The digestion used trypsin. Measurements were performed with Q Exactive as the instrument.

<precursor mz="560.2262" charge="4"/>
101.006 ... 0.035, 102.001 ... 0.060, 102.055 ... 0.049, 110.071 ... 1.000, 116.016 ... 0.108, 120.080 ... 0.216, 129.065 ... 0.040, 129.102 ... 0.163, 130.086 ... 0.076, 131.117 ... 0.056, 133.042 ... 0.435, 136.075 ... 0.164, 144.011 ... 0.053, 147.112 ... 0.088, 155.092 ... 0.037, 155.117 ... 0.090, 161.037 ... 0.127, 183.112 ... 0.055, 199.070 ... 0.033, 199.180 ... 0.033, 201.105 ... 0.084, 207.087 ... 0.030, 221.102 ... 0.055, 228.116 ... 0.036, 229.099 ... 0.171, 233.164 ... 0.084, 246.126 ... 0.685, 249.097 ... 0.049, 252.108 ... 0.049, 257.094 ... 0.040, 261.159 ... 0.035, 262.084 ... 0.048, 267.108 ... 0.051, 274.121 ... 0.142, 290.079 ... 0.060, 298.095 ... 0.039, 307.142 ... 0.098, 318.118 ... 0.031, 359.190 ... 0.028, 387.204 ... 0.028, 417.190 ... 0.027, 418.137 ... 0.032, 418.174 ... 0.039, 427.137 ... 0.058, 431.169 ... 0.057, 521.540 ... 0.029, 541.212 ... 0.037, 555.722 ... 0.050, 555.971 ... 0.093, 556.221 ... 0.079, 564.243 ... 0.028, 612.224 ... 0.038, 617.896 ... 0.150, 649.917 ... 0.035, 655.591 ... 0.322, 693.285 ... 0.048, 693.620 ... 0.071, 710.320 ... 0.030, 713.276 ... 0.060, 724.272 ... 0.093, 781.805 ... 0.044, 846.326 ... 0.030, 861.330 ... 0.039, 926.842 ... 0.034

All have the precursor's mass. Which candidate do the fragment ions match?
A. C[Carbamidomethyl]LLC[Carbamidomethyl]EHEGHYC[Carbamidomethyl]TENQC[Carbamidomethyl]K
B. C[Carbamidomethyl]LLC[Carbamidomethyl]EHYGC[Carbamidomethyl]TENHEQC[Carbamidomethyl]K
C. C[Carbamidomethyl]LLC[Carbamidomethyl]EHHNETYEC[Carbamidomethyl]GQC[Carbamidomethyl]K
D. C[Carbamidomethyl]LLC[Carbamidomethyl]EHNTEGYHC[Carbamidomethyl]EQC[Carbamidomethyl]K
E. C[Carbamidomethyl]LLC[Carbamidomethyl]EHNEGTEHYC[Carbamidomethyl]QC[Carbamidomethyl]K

It is D, C[Carbamidomethyl]LLC[Carbamidomethyl]EHNTEGYHC[Carbamidomethyl]EQC[Carbamidomethyl]K.

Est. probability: 99%
Marked peaks: 147.112 [y(1) +K], 307.142 [y(2) +C[Carbamidomethyl]], 564.243 [y(4) +EQ], 724.272 [y(5) +C[Carbamidomethyl]], 861.330 [y(6) +H], 431.169 [y(6)++], 541.212 [y(8)++ +GY], 713.276 [y(11)++ +NTE], 781.805 [y(12)++ +H], 521.540 [y(12)+++], 846.326 [y(13)++ +E], 617.896 [y(14)+++ +C[Carbamidomethyl]], 655.591 [y(15)+++ +L], 693.285 [y(16)+++ +L], 274.121 [b(2) +C[Carbamidomethyl]L], 387.204 [b(3) +L], 129.102 [y(1)-H2O], 130.086 [y(1)-NH3], 417.190 [y(3)-H2O], 418.174 [y(3)-NH3], 133.042 [a(1)], 246.126 [a(2)], 555.722 [precursor-H2O++++], 555.971 [precursor-NH3++++], 249.097 [internal-EH-H2O], 252.108 [internal-HN], 262.084 [internal-C[Carbamidomethyl]E-CO], 267.108 [internal-EH], 290.079 [internal-C[Carbamidomethyl]E], 298.095 [internal-HC[Carbamidomethyl]], 418.137 [internal-C[Carbamidomethyl]EQ], 427.137 [internal-C[Carbamidomethyl]EH], 102.055 [imm. E], 110.071 [imm. H], 136.075 [imm. Y], 556.221 [precursor-NH3++++ isotope], 693.620 [y(16)+++ isotope]